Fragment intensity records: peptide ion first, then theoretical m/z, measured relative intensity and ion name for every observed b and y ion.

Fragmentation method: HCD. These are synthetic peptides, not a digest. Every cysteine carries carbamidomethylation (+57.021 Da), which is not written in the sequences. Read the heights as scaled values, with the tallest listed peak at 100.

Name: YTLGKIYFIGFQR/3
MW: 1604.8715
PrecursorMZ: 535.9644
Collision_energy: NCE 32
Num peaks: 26
175.119 8 y1+
225.627 1 y3++
254.137 1 y4++
265.118 14 b2+
303.178 7 y2+
310.679 2 y5++
378.202 1 b3+
384.214 1 y6++
420.237 1 b7++
435.224 1 b4+
450.246 11 y3+
507.267 100 y4+
563.319 3 b5+
586.335 6 y9++
614.846 9 y10++
620.352 37 y5+
671.388 11 y11++
676.403 7 b6+
721.911 8 y12++
767.420 28 y6+
839.466 8 b7+
930.483 43 y7+
986.535 9 b8+
1043.567 21 y8+
1171.662 1 y9+
1228.684 3 y10+

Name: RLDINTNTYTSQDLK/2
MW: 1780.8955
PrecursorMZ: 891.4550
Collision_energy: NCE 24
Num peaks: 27
147.113 25 y1+
260.197 97 y2+
270.192 6 b2+
375.224 14 y3+
385.219 34 b3+
498.303 7 b4+
503.282 6 y4+
590.314 19 y5+
596.801 5 b10++
612.346 7 b5+
640.318 33 b11++
691.362 14 y6+
713.394 3 b6+
761.860 30 b13++
818.402 7 b14++
827.437 12 b7+
854.425 7 y7+
928.485 19 b8+
955.473 5 y8+
1091.548 30 b9+
1192.596 20 b10+
1279.628 15 b11+
1284.607 5 y11+
1397.691 26 y12+
1407.686 20 b12+
1522.713 100 b13+
1635.797 27 b14+

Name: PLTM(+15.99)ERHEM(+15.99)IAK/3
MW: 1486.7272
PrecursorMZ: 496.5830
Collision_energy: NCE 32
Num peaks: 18
147.113 28 y1+
211.144 19 b2+
218.150 18 y2+
312.192 2 b3+
331.234 3 y3+
372.689 2 y6++
441.219 3 b7++
450.740 4 y7++
505.740 12 b8++
515.261 7 y8++
579.258 40 b9++
588.779 3 y9++
607.312 100 y5+
635.800 10 b10++
639.302 75 y10++
671.318 8 b11++
695.844 47 y11++
744.371 4 y6+

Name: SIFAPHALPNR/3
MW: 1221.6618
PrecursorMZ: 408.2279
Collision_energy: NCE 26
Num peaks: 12
175.119 4 y1+
201.123 11 b2+
354.201 41 y6++
386.215 12 y3+
402.727 100 y7++
419.235 2 b8++
438.246 12 y8++
499.299 12 y4+
511.780 33 y9++
570.336 38 y5+
707.395 13 y6+
804.448 14 y7+

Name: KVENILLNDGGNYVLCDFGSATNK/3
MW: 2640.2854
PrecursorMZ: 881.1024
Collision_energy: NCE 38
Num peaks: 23
147.113 37 y1+
228.171 13 b2+
261.156 70 y2+
357.213 11 b3+
362.203 77 y3+
433.241 53 y4+
471.256 22 b4+
520.273 43 y5+
577.294 100 y6+
584.340 85 b5+
697.424 83 b6+
715.867 34 b13++
724.362 83 y7+
810.508 72 b7+
839.389 69 y8+
924.551 14 b8+
999.420 93 y9+
1039.578 23 b9+
1112.504 93 y10+
1153.621 28 b11+
1211.573 39 y11+
1267.664 51 b12+
1430.727 15 b13+

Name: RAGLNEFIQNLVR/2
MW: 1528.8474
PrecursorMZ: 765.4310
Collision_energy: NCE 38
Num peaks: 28
175.119 100 y1+
274.187 11 y2+
285.167 3 b3+
321.172 5 b6++
387.271 7 y3+
394.706 10 b7++
398.251 9 b4+
451.248 8 b8++
501.314 9 y4+
512.294 9 b5+
515.277 5 b9++
572.299 9 b10++
628.841 7 b11++
629.373 16 y5+
641.337 47 b6+
742.457 14 y6+
788.405 55 b7+
889.525 33 y7+
901.489 43 b8+
1018.568 12 y8+
1029.548 26 b9+
1132.611 22 y9+
1143.591 36 b10+
1245.695 4 y10+
1256.675 14 b11+
1302.716 23 y11+
1355.743 10 b12+
1373.754 26 y12+

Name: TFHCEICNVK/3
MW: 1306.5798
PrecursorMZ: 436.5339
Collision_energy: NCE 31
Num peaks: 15
147.113 46 y1+
246.181 24 y2+
249.123 4 b2+
338.131 4 b5++
360.224 21 y3+
386.182 19 b3+
520.255 100 y4+
530.239 32 y8++
546.213 20 b4+
603.773 13 y9++
633.339 21 y5+
675.255 39 b5+
762.381 11 y6+
788.340 5 b6+
922.412 33 y7+

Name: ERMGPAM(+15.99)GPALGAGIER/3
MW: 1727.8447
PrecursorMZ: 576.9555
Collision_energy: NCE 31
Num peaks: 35
175.119 10 y1+
273.156 1 y5++
286.151 3 b2+
304.162 3 y2+
321.655 4 b6++
358.208 2 y7++
395.173 7 b7++
417.191 1 b3+
417.246 2 y3+
423.683 10 b8++
442.253 13 y9++
470.764 2 y10++
472.210 8 b9++
474.213 2 b4+
474.267 16 y4+
507.728 9 b10++
544.282 1 y11++
545.304 14 y5+
564.270 4 b11++
592.781 1 b12++
602.326 100 y6+
628.327 1 y13++
642.303 23 b6+
656.838 1 y14++
715.410 33 y7+
786.447 12 y8+
789.338 9 b7+
800.408 1 y16++
846.360 18 b8+
883.500 12 y9+
940.521 15 y10+
1014.450 10 b10+
1087.556 1 y11+
1127.534 1 b11+
1184.555 1 b12+

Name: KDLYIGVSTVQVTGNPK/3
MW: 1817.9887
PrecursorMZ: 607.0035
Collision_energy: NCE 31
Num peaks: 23
147.113 28 y1+
244.129 6 b2+
244.166 48 y2+
258.642 5 y5++
357.213 9 b3+
358.208 10 y3+
372.206 4 y7++
395.229 18 b7++
415.230 30 y4+
438.745 5 b8++
516.278 81 y5+
520.277 15 b4+
615.346 75 y6+
633.361 19 b5+
690.382 45 b6+
743.405 100 y7+
789.451 36 b7+
842.473 19 y8+
943.521 6 y9+
977.530 24 b9+
1030.553 5 y10+
1076.599 10 b10+
1204.657 8 b11+

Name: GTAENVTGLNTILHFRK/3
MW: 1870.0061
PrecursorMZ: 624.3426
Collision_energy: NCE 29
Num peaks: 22
147.113 13 y1+
159.076 10 b2+
230.114 3 b3+
303.214 3 y2+
359.156 4 b4+
450.282 6 y3+
514.804 7 y8++
571.346 3 y9++
572.267 5 b6+
587.341 12 y4+
599.856 33 y10++
650.380 100 y11++
699.914 36 y12++
700.425 27 y5+
711.373 5 b14++
756.936 56 y13++
821.457 37 y14++
856.976 28 y15++
862.958 3 b16++
907.500 3 y16++
1198.705 6 y10+
1299.753 5 y11+

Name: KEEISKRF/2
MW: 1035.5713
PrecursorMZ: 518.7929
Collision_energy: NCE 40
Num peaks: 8
166.086 100 y1+
258.145 3 b2+
322.187 7 y2+
387.187 3 b3+
537.314 11 y4+
650.398 12 y5+
779.441 26 y6+
908.484 29 y7+